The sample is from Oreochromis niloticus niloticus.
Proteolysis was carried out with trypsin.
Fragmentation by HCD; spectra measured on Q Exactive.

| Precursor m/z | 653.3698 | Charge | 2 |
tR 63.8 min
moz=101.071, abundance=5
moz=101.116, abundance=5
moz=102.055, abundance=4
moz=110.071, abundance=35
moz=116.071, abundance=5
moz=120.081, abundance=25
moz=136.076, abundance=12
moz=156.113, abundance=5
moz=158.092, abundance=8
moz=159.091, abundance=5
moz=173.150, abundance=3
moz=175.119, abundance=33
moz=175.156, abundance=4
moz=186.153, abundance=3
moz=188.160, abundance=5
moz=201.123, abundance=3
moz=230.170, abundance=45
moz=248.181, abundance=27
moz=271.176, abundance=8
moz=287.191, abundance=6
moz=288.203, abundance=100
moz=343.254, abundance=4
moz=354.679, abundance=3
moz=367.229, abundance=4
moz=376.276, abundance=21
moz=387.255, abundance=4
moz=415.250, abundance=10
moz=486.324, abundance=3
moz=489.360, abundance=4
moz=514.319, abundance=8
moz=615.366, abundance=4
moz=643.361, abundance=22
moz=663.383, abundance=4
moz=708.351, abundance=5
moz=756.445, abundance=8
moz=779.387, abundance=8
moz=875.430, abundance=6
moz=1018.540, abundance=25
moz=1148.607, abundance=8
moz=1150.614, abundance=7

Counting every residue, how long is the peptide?
Residues: 9.

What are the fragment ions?
175.119 → y1 +R
288.203 → y2 +L
663.383 → y5 +IFD
287.191 → b1 +[+229.1629]-G
415.250 → b2 +Q
514.319 → b3 +V
643.361 → b4 +E
756.445 → b5 +I
1018.540 → b7 +FD
158.092 → y1-NH3
271.176 → y2-NH3
387.255 → a2
486.324 → a3
615.366 → a4
101.071 → immonium Q
102.055 → immonium E
120.081 → immonium F
230.170 → tag ion

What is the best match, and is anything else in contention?
* [+229.1629]-GQVEIFDLR, probability 99%

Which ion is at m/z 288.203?
m/z 288.203: y2, the last 2 residues (LR), charge 1+.

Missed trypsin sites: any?
None present.

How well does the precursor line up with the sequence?
m/z (calc) = 653.3718; error = -3.1 ppm.

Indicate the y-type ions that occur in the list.
y1, y2 and y5.